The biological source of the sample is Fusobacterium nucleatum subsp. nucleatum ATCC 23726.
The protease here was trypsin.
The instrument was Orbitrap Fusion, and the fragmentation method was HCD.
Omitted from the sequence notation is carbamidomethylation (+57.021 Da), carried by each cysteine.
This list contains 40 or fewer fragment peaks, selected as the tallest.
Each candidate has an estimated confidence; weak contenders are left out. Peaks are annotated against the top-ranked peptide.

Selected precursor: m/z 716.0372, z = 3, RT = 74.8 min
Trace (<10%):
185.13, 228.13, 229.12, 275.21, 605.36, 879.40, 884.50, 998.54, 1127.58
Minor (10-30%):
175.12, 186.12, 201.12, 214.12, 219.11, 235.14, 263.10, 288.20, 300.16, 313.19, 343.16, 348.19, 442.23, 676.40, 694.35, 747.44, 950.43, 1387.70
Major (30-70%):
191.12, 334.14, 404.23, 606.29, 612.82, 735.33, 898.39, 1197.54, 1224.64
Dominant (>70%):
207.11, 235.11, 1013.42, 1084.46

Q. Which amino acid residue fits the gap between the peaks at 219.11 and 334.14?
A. Gap: 115.03 | Match: aspartate (D) | Residue mass: 115.03

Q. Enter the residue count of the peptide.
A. 20 residues long.

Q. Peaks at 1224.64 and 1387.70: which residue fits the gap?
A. Measured gap 163.06 versus residue mass 163.06: a match to tyrosine (Y).

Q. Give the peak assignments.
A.
275.21: y2 +KK
605.36: y6
676.40: y7 +A
747.44: y8 +A
884.50: y9 +H
998.54: y10 +N
1127.58: y11 +E
1224.64: y12 +P
612.82: y12 2+
1387.70: y13 +Y
694.35: y13 2+
219.11: b2 +AF
334.14: b3 +D
191.12: a2
313.19: internal-NVV
343.16: internal-DLN
442.23: internal-DLNV

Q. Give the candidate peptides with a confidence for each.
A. {"AFDLNVVYPENHAASTAAKK": "99%"}